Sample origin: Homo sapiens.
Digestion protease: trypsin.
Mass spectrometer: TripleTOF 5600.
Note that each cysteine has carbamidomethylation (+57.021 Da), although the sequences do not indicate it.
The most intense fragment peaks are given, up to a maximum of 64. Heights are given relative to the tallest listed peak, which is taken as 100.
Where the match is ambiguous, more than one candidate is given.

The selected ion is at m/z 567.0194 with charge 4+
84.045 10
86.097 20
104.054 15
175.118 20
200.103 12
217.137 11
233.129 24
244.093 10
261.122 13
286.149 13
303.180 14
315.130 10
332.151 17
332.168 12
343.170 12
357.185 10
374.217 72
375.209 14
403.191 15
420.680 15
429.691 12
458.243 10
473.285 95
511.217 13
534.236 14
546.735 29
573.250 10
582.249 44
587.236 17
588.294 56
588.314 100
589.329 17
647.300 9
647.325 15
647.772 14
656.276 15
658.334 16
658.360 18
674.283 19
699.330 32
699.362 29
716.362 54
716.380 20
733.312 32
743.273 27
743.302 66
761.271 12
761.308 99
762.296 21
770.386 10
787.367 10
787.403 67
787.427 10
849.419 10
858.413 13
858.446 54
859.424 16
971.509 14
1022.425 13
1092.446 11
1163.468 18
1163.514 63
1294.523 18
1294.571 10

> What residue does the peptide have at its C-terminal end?
Arginine (R).

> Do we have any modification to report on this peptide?
None to report.

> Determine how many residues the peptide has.
It contains 21 residues.

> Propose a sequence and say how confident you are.
ADRDESSPYAAMLAAQDVAQR
Confidence: confident

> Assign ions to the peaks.
mz,ion
84.045,E-H2O immonium
86.097,L/I immonium
104.054,M immonium
175.118,y1
200.103,int AQ
233.129,int PY-CO
244.093,int QD
261.122,int PY
286.149,y2-NH3
303.180,y2
315.130,int AQD
343.170,b3
357.185,y3-NH3
374.217,y3
420.680,b8-H2O^2
429.691,b8^2
473.285,y4
511.217,b9^2
534.236,int PYAAM
546.735,b10^2
573.250,b11-H2O^2
582.249,b11^2
587.236,b5
588.314,y5
647.325,int PYAAML
647.772,b12^2
656.276,b6-H2O
674.283,b6
699.330,y6-NH3
716.362,y6
733.312,a7
743.302,b7-H2O
761.308,b7
770.386,y7-NH3
787.403,y7
858.446,y8
971.509,y9
1092.446,b10
1163.514,b11
1294.523,b12

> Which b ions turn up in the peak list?
b3, b5, b6, b7, b8, b9, b10, b11 and b12.